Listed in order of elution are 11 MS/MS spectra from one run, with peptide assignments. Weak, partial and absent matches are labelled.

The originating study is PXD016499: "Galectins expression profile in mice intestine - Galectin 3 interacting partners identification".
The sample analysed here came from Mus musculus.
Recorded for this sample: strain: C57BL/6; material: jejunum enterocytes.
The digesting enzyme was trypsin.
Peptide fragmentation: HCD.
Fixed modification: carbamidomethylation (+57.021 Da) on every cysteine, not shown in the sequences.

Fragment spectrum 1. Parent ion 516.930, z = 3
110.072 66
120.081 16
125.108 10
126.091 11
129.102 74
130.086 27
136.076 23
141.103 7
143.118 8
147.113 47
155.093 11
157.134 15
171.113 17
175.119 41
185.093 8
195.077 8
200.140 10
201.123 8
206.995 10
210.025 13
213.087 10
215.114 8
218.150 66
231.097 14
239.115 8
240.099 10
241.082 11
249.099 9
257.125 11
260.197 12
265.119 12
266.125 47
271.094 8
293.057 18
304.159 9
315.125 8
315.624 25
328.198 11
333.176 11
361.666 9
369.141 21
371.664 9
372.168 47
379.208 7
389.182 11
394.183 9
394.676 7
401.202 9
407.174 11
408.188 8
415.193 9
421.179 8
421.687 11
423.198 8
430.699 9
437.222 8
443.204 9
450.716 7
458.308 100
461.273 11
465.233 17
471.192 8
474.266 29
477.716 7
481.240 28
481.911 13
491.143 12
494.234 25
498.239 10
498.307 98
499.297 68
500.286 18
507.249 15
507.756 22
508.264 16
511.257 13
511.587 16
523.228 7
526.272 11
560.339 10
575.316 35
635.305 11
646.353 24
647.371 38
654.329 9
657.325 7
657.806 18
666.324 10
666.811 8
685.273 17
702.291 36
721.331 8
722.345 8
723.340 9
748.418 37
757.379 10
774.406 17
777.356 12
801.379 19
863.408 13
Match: (ac)-KETEGDVTSVKDAK
Certainty: 90%
Mods: acetylation on the N-terminus; Backbone bonds with an ion: 10 of 13; Residues whose order the peaks leave open: E2-T3, E4-D6
Annotation: y1-H2O 129.102, y1-NH3 130.086, a1 143.118, y1 147.113, b1 171.113, y2-H2O 200.140, y2-NH3 201.123, y2 218.150, y3 333.176, b3 401.202, y4 461.273, prec-NH3^3+ 511.257, prec-NH3^3+ isotope 511.587, y5 560.339, y6 647.371, b12-NH3^2+ 657.806, b12^2+ 666.324, b6-NH3 685.273, b6 702.291, y7 748.418

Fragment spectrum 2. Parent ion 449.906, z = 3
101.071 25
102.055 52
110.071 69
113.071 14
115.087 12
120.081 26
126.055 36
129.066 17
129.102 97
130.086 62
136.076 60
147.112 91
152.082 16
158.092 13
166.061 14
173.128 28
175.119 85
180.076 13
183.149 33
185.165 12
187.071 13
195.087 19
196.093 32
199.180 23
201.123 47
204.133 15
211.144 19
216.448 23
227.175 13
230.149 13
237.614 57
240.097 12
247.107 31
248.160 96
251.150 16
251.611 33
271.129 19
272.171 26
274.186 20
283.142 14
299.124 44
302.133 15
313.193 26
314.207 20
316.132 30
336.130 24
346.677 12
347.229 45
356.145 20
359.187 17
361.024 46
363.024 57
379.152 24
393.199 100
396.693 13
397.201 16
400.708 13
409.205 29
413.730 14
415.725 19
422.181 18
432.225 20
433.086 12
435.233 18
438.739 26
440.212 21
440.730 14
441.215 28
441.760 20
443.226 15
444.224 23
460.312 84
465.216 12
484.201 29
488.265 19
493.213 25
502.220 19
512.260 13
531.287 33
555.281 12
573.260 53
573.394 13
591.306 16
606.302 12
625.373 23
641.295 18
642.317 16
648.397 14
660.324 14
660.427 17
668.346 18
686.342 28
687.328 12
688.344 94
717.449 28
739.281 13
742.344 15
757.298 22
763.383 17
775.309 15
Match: (ac)-HHGQEGSILVTK
Certainty: 85%
Mods: acetylation on the N-terminus; Backbone bonds with an ion: 9 of 11; From protein: Mannose-1-phosphate guanylyltransferase catalytic subunit beta (Gmppb, Q8BTZ7); Protein positions: 126-137; Residues whose order the peaks leave open: H2-Q4
Annotation: Q immonium 101.071, E immonium 102.055, H immonium 110.071, y1-H2O 129.102, y1-NH3 130.086, y1 147.112, a1 152.082, b1 180.076, y2-H2O 230.149, y2 248.160, b4^2+ 251.611, b2-H2O 299.124, int SIL 314.207, b5^2+ 316.132, b6-NH3^2+ 336.130, y3 347.229, b3-H2O 356.145, b7-H2O^2+ 379.152, prec-NH3^3+ 444.224, y4 460.312, b4-H2O 484.201, y5 573.394, y6 660.427, y7 717.449, b7-H2O 757.298, b7 775.309

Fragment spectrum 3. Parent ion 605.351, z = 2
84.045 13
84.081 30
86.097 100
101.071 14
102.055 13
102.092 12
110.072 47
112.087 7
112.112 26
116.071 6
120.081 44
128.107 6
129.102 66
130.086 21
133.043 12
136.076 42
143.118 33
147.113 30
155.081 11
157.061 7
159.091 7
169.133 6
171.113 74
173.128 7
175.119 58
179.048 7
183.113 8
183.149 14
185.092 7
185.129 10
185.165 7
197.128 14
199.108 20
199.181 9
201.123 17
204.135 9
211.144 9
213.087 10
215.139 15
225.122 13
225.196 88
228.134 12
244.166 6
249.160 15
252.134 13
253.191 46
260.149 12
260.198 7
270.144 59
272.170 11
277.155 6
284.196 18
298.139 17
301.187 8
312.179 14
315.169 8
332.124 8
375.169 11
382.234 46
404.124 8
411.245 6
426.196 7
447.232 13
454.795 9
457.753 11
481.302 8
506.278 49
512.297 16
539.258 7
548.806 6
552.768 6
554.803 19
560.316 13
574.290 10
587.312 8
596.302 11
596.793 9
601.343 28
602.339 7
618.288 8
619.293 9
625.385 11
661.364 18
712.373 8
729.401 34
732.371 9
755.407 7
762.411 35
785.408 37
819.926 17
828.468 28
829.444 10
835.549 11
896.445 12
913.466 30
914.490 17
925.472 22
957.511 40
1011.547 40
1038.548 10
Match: (+26)-LLEVQGSRPGK
Certainty: 45%
Annotation: E-H2O immonium 84.045, K-NH3 immonium 84.081, L/I immonium 86.097, Q immonium 101.071, E immonium 102.055, R-NH3 immonium 112.087, a1 112.112, y1-H2O 129.102, y1-NH3 130.086, y1 147.113, y2 204.135, a2 225.196, b2 253.191, y3 301.187, b3 382.234, b4 481.302, y6 601.343, y7-NH3 712.373, y7 729.401, y8 828.468, y9 957.511

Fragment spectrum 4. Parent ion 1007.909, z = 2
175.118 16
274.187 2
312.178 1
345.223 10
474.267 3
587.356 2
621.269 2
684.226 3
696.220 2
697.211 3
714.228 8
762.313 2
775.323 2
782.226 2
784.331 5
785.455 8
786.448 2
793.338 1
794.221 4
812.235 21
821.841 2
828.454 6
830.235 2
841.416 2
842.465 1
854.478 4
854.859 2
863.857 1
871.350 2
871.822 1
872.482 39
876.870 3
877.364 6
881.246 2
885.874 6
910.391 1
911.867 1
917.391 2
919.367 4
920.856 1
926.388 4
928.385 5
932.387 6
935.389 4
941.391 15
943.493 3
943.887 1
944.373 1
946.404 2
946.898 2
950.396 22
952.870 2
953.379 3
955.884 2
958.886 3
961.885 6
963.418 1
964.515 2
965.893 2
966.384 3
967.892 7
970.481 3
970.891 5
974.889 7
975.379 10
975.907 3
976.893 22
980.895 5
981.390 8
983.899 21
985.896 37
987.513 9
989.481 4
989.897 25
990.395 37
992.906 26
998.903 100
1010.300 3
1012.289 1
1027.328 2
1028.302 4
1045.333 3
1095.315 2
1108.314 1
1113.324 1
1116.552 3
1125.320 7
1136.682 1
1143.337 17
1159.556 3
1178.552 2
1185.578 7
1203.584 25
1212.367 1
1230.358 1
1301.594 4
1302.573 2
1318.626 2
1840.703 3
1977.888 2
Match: unknown

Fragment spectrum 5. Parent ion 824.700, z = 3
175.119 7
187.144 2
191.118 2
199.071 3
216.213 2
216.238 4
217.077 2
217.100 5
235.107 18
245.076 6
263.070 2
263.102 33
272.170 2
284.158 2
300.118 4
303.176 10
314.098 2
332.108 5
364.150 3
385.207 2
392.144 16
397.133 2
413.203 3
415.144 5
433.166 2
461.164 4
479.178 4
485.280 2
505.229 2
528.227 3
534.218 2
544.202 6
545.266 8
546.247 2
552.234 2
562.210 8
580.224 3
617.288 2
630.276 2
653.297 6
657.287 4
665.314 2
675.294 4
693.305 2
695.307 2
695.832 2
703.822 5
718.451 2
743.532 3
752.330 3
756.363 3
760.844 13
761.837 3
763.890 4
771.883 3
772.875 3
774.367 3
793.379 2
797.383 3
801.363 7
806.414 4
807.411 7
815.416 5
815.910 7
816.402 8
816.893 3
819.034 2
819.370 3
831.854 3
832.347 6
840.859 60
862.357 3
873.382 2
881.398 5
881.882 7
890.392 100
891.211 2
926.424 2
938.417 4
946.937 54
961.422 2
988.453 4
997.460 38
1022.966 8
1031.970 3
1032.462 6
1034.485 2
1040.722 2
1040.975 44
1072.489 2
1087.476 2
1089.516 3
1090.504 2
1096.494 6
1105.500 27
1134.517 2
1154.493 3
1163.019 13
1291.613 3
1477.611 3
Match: FDESTIVCNTSEGGRW(ox)GQEQR
Certainty: 75%
Annotation: y1 175.119, a2 235.107, int DE 245.076, b2 263.102, y2 303.176, int DES-H2O 314.098, int DES 332.108, a3 364.150, b3 392.144, b4-H2O 461.164, b4 479.178, y9^2+ 545.266, b5-H2O 562.210, b5 580.224, y11^2+ 653.297, a6 665.314, b6-H2O 675.294, b6 693.305, y12-NH3^2+ 695.307, y12^2+ 703.822, y13-NH3^2+ 752.330, y13^2+ 760.844, b7-H2O 774.367, y6-H2O 801.363, y6 819.370, y14-H2O^2+ 831.854, y14-NH3^2+ 832.347, y14^2+ 840.859, y15-NH3^2+ 881.882, y15^2+ 890.392, y16-NH3^2+ 938.417, y16^2+ 946.937, y17-H2O^2+ 988.453, y17^2+ 997.460, y18-H2O^2+ 1031.970, y18-NH3^2+ 1032.462, y18^2+ 1040.975, y9-NH3 1072.489, y9 1089.516, y19-H2O^2+ 1096.494, y19^2+ 1105.500, y20-NH3^2+ 1154.493, y20^2+ 1163.019

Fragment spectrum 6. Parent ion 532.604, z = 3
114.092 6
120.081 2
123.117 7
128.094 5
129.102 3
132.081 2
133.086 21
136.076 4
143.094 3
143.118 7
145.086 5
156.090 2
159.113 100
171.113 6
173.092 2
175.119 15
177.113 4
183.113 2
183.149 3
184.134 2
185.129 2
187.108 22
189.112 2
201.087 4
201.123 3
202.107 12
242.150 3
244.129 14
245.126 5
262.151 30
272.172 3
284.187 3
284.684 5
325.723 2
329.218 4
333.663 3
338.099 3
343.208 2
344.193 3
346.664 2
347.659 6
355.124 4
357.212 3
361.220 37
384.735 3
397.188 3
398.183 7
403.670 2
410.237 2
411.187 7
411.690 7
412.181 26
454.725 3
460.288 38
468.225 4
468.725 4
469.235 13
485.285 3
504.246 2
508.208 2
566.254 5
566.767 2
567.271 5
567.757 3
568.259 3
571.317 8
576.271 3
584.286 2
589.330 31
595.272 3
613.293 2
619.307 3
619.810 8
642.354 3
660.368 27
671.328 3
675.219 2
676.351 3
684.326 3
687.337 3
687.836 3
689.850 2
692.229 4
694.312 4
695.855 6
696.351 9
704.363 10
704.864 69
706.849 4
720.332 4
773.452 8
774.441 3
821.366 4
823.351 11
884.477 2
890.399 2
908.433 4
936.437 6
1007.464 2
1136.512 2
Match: unidentified

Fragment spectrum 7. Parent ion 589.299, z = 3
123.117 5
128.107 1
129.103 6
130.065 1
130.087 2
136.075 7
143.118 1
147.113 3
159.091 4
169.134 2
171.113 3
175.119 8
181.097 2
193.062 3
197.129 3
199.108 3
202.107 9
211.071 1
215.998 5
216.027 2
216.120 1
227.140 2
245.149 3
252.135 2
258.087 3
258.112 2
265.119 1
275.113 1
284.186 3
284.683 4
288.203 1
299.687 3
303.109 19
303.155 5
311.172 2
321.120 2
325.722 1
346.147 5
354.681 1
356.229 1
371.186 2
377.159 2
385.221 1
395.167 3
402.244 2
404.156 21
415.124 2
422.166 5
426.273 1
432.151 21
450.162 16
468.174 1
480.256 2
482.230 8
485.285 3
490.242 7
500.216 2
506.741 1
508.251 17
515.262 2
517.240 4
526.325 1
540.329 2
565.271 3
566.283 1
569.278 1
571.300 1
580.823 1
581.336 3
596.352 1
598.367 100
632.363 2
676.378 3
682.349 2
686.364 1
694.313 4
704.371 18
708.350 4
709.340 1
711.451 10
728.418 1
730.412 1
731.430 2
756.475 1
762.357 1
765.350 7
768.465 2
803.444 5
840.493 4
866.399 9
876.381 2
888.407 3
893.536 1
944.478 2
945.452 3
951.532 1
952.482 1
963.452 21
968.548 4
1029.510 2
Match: (ac)-HGGTIPVVPTAEFQDR
Certainty: 80%
Annotation: y1 175.119, b6^2+ 303.155, b4-H2O 377.159, b4 395.167, a5 480.256, y8^2+ 482.230, b5-H2O 490.242, b5 508.251, y4 565.271, a7 676.378, y12^2+ 686.364, y5 694.313, b7 704.371, y6 765.350, b8 803.444, y7 866.399, y8 963.452

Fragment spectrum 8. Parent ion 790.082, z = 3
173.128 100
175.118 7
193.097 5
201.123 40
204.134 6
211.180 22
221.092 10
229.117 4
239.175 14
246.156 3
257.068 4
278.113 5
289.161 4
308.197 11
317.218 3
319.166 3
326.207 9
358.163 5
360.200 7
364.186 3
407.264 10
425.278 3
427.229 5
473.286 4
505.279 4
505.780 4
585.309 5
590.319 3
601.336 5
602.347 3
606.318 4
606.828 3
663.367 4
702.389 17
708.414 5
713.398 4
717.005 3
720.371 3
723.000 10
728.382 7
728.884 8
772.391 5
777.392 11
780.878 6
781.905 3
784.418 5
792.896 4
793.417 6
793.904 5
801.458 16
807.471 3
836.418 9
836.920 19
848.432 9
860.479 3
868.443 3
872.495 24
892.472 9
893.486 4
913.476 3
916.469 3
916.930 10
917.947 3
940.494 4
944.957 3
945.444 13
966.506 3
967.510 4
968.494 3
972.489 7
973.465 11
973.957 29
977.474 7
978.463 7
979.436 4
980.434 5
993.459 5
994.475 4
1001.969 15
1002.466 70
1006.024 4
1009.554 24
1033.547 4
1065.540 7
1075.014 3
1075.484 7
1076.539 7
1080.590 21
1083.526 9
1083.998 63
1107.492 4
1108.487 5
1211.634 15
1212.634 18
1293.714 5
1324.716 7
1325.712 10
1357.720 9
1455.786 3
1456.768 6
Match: (+26)-VLSVCPSNKPAIVEAGGM(ox)QALGK
Certainty: 90%
Mods: an acetaldehyde adduct on the N-terminus and oxidation on M18; Backbone bonds with an ion: 13 of 22; From protein: Junction plakoglobin (Jup, Q02257); Protein positions: 337-359; Residues whose order the peaks leave open: V1-L2, P6-K9, P10-A11, G17-A20, G22-K23
Annotation: y2 204.134, a2 211.180, b2 239.175, b3-H2O 308.197, y3 317.218, b3 326.207, b4-H2O 407.264, b4 425.278, b5 585.309, b11^2+ 590.319, y8-CH4SO 713.398, y7 720.371, y8 777.392, prec-NH3^3+ 784.418, y9 848.432, y18-CH4SO^2+ 860.479, y18^2+ 892.472, y10-CH4SO 913.476, y19-CH4SO^2+ 940.494, y19^2+ 972.489, y10 977.474, y21^2+ 1065.540, y11 1076.539, y14-CH4SO 1293.714, y14 1357.720

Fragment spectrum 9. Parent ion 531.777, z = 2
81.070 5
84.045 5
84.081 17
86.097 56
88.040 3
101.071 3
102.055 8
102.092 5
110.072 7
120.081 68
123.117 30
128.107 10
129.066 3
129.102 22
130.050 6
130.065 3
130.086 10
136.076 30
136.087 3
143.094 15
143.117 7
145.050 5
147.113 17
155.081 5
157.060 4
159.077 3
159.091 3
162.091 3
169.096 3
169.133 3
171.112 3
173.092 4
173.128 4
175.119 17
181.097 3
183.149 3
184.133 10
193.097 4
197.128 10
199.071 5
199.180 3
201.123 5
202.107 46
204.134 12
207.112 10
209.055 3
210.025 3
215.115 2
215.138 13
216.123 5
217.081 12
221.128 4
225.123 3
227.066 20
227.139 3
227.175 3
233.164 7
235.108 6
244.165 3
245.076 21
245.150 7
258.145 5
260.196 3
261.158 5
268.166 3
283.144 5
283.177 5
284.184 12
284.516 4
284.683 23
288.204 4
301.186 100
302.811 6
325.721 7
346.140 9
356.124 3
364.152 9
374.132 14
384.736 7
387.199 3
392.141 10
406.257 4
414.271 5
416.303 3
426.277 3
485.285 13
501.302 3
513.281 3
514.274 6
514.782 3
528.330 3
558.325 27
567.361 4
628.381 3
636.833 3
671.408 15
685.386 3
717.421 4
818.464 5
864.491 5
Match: (ac)-DSFLGSIPGK
Certainty: 80%
Annotation: K-NH3 immonium 84.081, L/I immonium 86.097, D immonium 88.040, F immonium 120.081, y1-H2O 129.102, a1 130.050, y1-NH3 130.086, int LG-CO 143.117, y1 147.113, int PG 155.081, int LG 171.112, int SI-CO 173.128, int SI 201.123, y2 204.134, int SF-CO 207.112, a2 217.081, b2-H2O 227.066, int FL-CO 233.164, int SF 235.108, b2 245.076, int LGS 258.145, int FL 261.158, int IPG 268.166, y3-H2O 283.177, y3 301.186, a3 364.152, b3-H2O 374.132, b3 392.141, y4 414.271, y5 501.302, y6 558.325, y7 671.408

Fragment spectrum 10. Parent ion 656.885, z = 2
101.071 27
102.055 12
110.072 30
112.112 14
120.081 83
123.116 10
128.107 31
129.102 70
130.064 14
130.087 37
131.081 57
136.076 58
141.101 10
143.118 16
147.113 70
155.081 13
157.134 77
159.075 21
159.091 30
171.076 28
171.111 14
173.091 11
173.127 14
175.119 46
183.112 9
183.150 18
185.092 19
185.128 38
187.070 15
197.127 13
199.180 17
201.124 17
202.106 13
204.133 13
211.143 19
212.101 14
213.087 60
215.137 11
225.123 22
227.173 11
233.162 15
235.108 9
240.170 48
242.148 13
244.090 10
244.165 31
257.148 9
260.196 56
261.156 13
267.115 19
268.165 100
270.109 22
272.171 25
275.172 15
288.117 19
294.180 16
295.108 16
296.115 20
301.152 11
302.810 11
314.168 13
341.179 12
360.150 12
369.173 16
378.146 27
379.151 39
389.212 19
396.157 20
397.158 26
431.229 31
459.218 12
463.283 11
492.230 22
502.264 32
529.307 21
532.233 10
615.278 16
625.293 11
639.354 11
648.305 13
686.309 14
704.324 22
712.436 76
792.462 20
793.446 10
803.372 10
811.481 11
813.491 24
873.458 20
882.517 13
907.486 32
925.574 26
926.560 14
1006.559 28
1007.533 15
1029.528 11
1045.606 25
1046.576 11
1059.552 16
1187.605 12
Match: (+26)-LQYAVPIINQK
Certainty: 90%
Mods: an acetaldehyde adduct on the N-terminus; Backbone bonds with an ion: 7 of 10; From protein: Kinesin family member 13B (Kif13b, A0A286YCV9); Protein positions: 816-826; Residues whose order the peaks leave open: L1-Q2, P6-I8
Annotation: Q immonium 101.071, a1 112.112, y1-H2O 129.102, y1-NH3 130.087, Y immonium 136.076, y1 147.113, a2 240.170, b2 268.165, y2 275.172, y3 389.212, b3 431.229, b4 502.264, y6 712.436, y9 1045.606

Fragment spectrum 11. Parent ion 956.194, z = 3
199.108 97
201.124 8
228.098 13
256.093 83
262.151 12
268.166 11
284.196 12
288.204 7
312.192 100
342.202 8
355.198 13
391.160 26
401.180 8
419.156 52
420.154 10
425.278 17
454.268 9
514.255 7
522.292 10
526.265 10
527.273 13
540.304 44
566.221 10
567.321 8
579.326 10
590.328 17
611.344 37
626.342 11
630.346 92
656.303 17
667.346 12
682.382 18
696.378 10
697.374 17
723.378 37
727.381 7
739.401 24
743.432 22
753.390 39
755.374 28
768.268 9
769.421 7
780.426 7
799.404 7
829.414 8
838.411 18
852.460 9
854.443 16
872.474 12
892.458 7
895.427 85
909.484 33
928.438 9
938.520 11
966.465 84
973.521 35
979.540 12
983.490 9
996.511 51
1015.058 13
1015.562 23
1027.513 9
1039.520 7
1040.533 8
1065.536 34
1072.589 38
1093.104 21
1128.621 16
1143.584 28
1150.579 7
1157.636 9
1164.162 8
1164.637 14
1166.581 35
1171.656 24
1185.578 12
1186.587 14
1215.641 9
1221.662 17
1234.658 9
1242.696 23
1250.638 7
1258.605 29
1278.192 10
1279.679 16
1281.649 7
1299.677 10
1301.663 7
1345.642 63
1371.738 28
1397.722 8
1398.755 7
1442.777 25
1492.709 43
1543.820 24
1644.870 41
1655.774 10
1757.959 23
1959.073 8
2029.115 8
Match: (+26)-TALLDAAGVASLLTTAEAVVTEIPKEEK
Certainty: 85%
Mods: an acetaldehyde adduct on the N-terminus; Backbone bonds with an ion: 21 of 27; From protein: 60 kDa heat shock protein, mitochondrial (Hspd1, P63038); Protein positions: 527-554; Residues whose order the peaks leave open: T1-A2, S11-L12, P24-K28
Annotation: b2 199.108, a3 284.196, b3 312.192, int LLD 342.202, int PKE 355.198, b4 425.278, b5-H2O 522.292, b5 540.304, b6 611.344, y5 630.346, b7 682.382, b8 739.401, y6 743.432, y7 872.474, y8 973.521, y18^2+ 979.540, y19^2+ 1015.058, y19^2+ isotope 1015.562, y9 1072.589, y21^2+ 1093.104, y22^2+ 1128.621, y10 1171.656, y24^2+ 1221.662, y11 1242.696, y25^2+ 1278.192, y12 1371.738, y13 1442.777, y14 1543.820, y15 1644.870, y16 1757.959, y19 2029.115